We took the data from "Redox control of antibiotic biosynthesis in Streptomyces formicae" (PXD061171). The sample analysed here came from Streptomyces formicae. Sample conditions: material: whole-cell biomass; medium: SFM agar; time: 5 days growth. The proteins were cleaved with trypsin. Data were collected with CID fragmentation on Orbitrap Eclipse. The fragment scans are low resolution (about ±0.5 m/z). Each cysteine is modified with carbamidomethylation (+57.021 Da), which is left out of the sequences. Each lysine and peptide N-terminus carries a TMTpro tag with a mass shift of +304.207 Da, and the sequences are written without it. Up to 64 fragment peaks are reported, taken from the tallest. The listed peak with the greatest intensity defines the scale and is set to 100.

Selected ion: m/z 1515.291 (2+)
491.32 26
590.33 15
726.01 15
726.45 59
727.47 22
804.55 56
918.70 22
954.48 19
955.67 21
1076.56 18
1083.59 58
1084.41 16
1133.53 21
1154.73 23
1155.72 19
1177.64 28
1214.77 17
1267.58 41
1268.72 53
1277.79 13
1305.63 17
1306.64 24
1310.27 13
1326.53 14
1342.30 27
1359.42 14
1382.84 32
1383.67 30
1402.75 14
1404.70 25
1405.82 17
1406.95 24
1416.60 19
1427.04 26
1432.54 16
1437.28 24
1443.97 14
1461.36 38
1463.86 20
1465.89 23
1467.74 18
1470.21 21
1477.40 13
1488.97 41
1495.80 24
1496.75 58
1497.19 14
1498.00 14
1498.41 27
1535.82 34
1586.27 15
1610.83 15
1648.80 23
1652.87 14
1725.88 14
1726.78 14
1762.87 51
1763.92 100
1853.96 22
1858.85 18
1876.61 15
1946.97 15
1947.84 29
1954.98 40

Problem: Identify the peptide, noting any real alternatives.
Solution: ADVTLNGTTQNDIDLAELDLGAVGPGR 99%

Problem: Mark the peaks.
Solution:
y8: 726.45
y10 +LD: 954.48
y11 +E: 1083.59
y12 +A: 1154.73
y13 +L: 1267.58
y14 +D: 1382.84
y15 +I: 1495.80
y16 +D: 1610.83
b2 +AD: 491.32
b3 +V: 590.33
b5 +TL: 804.55
b8 +NGT: 1076.56
b9 +T: 1177.64
b10 +Q: 1305.63
b14: 1762.87
b16 +LA: 1946.97
b11-NH3: 1402.75
b15-NH3: 1858.85
a10: 1277.79
y8 iso1: 727.47
y11 iso1: 1084.41
y12 iso1: 1155.72
y14 iso1: 1383.67

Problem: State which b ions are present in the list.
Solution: b2, b3, b5, b8, b9, b10, b14 and b16.

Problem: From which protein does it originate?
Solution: Htaa domain-containing protein (KY5_2268c, A0A291Q6Z4), residues 138 to 164.

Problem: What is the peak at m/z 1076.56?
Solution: The identity of the m/z 1076.56 peak is b8: the first 8 residues (ADVTLNGT), charge 1+.